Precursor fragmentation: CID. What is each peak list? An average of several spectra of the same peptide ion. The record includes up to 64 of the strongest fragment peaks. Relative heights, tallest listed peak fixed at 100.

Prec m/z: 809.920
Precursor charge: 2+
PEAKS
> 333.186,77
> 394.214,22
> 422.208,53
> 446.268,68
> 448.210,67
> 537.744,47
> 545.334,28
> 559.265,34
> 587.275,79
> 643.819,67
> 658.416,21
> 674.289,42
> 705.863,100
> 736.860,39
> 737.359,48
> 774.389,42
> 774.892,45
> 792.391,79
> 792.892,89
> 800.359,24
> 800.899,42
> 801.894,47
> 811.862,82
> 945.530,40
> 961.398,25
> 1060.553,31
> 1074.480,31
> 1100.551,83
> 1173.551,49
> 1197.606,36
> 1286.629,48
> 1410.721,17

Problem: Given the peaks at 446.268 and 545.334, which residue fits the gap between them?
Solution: For a gap of 99.066, the match is valine (V), with residue mass 99.068.

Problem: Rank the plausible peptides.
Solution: AHGGVHDGTEIVLWK, 99%

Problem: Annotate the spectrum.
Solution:
ion	m/z
y2	333.19
a5	394.21
b5	422.21
y3	446.27
b11++	537.74
y4	545.33
b6	559.27
b12++	587.28
b13++	643.82
y5	658.42
b7	674.29
y13++	705.86
b14++	736.86
b14++ 13C	737.36
y14++	774.39
y14++ 13C	774.89
parent-H2O++	800.90
y8	945.53
b10	961.40
y9	1060.55
b11	1074.48
b12	1173.55
y10	1197.61
b13	1286.63
y13	1410.72

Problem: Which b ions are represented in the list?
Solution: b5, b6, b7, b10, b11, b12, b13 and b14.

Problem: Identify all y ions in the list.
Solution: y2, y3, y4, y5, y8, y9, y10, y13 and y14.

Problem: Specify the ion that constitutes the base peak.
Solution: m/z 705.863 is due to y13++, that is, the last 13 residues (GGVHDGTEIVLWK), charge 2+.

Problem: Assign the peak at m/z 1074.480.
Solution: Ion: b11. m/z: 1074.480. Corresponds to the first 11 residues (AHGGVHDGTEI), charge 1+.